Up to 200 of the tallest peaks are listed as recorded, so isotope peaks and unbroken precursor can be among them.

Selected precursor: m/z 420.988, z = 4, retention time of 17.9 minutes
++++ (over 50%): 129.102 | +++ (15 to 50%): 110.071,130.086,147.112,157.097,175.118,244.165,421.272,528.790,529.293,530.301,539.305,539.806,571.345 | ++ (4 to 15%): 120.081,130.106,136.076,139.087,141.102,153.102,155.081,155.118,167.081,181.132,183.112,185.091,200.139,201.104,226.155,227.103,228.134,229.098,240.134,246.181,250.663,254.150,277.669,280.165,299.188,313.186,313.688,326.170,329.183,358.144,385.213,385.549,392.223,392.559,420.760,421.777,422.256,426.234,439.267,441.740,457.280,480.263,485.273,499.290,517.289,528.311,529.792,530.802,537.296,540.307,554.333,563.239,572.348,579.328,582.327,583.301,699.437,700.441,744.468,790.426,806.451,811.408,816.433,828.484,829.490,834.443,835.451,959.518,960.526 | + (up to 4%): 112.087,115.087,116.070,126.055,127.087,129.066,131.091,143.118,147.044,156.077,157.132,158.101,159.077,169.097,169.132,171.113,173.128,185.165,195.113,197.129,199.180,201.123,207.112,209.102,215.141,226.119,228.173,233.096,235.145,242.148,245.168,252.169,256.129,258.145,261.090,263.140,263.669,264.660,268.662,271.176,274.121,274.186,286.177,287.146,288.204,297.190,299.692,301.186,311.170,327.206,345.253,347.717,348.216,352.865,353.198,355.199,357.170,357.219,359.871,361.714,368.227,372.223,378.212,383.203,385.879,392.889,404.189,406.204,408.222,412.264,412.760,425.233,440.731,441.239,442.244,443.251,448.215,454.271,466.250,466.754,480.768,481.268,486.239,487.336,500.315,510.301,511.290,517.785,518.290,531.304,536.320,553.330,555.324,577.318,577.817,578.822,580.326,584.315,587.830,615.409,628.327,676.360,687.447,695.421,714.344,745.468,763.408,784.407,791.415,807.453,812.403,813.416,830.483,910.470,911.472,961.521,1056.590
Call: AKKEAPPMEKPEVVK (confidence 0.99)
Share of listed intensity explained: 39%; Cleavages seen: 12 of 14; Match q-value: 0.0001; Protein match: Small ribosomal subunit protein uS19 (RPS15, P62841); Location: 63-77; Order not shown by the fragments: K3-E4, P11-E12
Peaks accounted for: 147.112 [y1], 246.181 [y2], 345.253 [y3], 173.128 [y3^2], 571.345 [y5], 286.177 [y5^2], 699.437 [y6], 828.484 [y7], 959.518 [y8], 480.263 [y8^2], 528.790 [y9^2], 352.865 [y9^3], 577.318 [y10^2], 385.213 [y10^3], 537.296 [y14^3], 200.139 [b2], 457.280 [b4], 528.311 [b5], 264.660 [b5^2], 313.186 [b6^2], 361.714 [b7^2], 129.102 [y1-H2O], 130.086 [y1-NH3], 553.330 [y5-H2O], 183.112 [b2-NH3], 439.267 [b4-H2O], 510.301 [b5-H2O], 511.290 [b5-NH3], 500.315 [a5], 311.170 [internal KEA-H2O], 326.170 [internal PEV], 329.183 [internal KEA], 355.199 [internal EKP], 358.144 [internal PME], 426.234 [internal KEAP], 486.239 [internal PMEK], 130.106 [y1-H2O 13C], 131.091 [y1-NH3 13C], 313.688 [b6^2 13C], 353.198 [y9^3 13C], 385.549 [y10^3 13C], 480.768 [y8^2 13C], 481.268 [y8^2 13C2], 529.293 [y9^2 13C], 529.792 [y9^2 13C2], 572.348 [y5 13C], 577.817 [y10^2 13C], 700.441 [y6 13C], 829.490 [y7 13C], 960.526 [y8 13C], 961.521 [y8 13C2]

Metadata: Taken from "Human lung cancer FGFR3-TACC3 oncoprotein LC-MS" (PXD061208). Source organism: Homo sapiens. The sample: strain: A549; material: cell lysate immunoprecipitate; genotype: FGFR3 overexpression; extract: anti-FLAG immunoprecipitation. Protease: trypsin. Acquisition: HCD on Orbitrap Exploris 480.